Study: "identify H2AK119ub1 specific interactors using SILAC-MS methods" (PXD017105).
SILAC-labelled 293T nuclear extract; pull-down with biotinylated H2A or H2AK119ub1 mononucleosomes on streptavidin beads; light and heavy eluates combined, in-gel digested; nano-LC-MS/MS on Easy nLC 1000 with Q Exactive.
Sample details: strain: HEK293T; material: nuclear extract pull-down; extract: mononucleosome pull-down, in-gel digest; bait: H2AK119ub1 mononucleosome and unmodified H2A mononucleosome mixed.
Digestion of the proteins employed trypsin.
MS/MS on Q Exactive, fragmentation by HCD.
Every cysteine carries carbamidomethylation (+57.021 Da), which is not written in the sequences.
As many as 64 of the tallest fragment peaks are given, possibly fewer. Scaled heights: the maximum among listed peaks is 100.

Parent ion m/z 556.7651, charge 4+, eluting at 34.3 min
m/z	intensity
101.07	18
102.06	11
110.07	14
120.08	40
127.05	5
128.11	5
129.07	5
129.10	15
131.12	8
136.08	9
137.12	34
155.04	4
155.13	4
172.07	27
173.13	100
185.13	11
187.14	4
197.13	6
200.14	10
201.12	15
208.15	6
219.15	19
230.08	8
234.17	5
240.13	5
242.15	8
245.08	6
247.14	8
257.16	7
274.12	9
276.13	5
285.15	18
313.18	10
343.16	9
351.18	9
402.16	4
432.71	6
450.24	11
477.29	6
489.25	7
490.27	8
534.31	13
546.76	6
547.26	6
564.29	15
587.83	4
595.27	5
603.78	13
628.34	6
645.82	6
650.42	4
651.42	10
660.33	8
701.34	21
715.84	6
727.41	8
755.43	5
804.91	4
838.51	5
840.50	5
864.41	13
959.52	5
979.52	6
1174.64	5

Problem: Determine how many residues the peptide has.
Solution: The peptide is 18 residues long.

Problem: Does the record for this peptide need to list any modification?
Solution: Yes. Present: a heavy SILAC label on R18.

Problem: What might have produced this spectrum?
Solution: VFQGTDEQLNDLYHNHQR(+10)
Confidence: high

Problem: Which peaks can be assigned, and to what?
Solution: 120.08 [imm(F)], 701.34 [y5], 219.15 [a2], 101.07 [imm(Q)], 564.29 [y4], 110.07 [imm(H)], 603.78 [y9^2], 864.41 [y6], 102.06 [imm(E)], 450.24 [y3], 185.13 [y1], 313.18 [y2], 343.16 [LND internal], 136.08 [imm(Y)], 351.18 [y5^2], 660.33 [y10^2], 247.14 [b2], 489.25 [y7^2], 432.71 [y6^2], 547.26 [y4-NH3], 715.84 [y11-NH3^2], 546.76 [y8^2], 595.27 [y9-NH3^2], 402.16 [QGTD internal]

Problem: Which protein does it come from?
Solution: DNA repair protein RAD50 (RAD50, Q92878), residues 296 to 313.

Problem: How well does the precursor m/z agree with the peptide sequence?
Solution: -0.9 ppm, based on a calculated m/z of 556.7656.

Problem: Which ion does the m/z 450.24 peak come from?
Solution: The m/z 450.24 peak is y3, meaning the last 3 residues (HQR), charge 1+.

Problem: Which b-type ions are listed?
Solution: b2.